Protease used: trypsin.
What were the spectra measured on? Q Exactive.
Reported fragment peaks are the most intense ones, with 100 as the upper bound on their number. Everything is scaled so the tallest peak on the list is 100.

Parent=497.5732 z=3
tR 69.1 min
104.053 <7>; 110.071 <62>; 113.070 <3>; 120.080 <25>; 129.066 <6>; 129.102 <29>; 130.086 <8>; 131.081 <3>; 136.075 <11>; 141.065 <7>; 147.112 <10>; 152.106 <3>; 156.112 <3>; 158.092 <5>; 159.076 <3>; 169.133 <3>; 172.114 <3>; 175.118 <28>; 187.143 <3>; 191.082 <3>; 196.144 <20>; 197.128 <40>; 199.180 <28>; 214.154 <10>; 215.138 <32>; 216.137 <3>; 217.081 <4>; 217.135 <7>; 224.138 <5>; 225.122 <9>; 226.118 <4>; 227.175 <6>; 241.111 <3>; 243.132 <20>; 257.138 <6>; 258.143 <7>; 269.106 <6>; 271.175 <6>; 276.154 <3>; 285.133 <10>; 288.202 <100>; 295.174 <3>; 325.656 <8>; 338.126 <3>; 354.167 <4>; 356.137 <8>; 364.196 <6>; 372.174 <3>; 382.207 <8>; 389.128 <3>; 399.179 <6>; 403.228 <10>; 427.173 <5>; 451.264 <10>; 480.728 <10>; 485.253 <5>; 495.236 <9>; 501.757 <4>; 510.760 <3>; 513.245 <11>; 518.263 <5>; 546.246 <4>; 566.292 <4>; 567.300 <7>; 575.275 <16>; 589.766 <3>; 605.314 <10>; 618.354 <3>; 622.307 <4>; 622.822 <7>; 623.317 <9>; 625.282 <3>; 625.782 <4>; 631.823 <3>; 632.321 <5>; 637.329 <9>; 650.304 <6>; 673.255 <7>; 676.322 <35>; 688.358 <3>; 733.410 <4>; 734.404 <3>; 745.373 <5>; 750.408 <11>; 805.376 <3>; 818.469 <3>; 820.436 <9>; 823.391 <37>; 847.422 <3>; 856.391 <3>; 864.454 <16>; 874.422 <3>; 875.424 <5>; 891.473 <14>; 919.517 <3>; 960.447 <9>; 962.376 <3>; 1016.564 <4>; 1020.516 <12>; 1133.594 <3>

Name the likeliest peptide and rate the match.
QLASMHFTGDDIR (prob. 0.99)

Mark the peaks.
y1: 175.118
y2: 288.202
y3: 403.228
y5: 575.275
y6: 676.322
y7: 823.391
y8: 960.447
y8 2+: 480.728
y9 2+: 546.246
y10 2+: 589.766
y11 2+: 625.282
y1-NH3: 158.092
y2-NH3: 271.175
y7-H2O: 805.376
b2-H2O: 224.138
b2-NH3: 225.122
b3-H2O: 295.174
b4-H2O: 382.207
b5-H2O: 513.245
b6-H2O: 650.304
b6-H2O 2+: 325.656
a2: 214.154
internal AS-CO: 131.081
internal AS-H2O: 141.065
internal AS: 159.076
internal MH-CO: 241.111
internal HF-CO: 257.138
internal MH: 269.106
internal HF: 285.133
internal SMH-H2O: 338.126
internal SMH: 356.137
internal TGDD: 389.128
internal ASMH: 427.173
immonium M: 104.053
immonium H: 110.071
immonium F: 120.080
y11 2+ isotope: 625.782

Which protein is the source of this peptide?
SRCR domain-containing protein (MEDL_61349, A0A8S3UZ69), residues 886 to 898 (shared; other genes: 1).

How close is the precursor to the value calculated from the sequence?
From the calculated m/z, 497.5734, an error of -0.4 ppm follows.